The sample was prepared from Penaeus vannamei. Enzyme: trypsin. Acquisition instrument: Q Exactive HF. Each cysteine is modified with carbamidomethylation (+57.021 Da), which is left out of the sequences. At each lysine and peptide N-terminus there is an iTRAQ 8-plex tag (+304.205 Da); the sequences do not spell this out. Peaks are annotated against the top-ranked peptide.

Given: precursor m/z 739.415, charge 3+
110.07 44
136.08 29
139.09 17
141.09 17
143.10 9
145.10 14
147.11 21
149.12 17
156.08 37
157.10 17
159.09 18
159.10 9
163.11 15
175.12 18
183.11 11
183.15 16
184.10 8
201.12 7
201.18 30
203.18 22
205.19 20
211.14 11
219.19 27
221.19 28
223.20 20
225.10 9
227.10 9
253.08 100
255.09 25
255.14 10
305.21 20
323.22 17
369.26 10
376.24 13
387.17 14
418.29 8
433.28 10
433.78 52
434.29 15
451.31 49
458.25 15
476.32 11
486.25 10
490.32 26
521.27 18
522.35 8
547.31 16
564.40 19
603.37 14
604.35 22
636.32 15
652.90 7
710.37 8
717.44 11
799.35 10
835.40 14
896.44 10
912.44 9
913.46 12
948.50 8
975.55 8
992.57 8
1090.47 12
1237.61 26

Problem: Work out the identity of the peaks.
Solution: 175.12 (y(1) +R) | 521.27 (y(5)) | 799.35 (y(7) +YD) | 912.44 (y(8) +I) | 1237.61 (y(11) +PEV) | 369.26 (b(1)²⁺ +K) | 433.78 (b(2)²⁺ +E) | 490.32 (b(3)²⁺ +I) | 603.37 (b(5)²⁺ +PE) | 652.90 (b(6)²⁺ +V) | 136.08 (imm. Y)

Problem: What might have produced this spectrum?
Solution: KEIPEVIYDSTTGR
Assignment confidence: confident
Close rivals: none

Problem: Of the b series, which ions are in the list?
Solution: b1, b2, b3, b5 and b6.

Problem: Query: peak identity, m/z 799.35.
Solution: The ion y(7) gives the peak at m/z 799.35; it corresponds to the last 7 residues (YDSTTGR), charge 1+.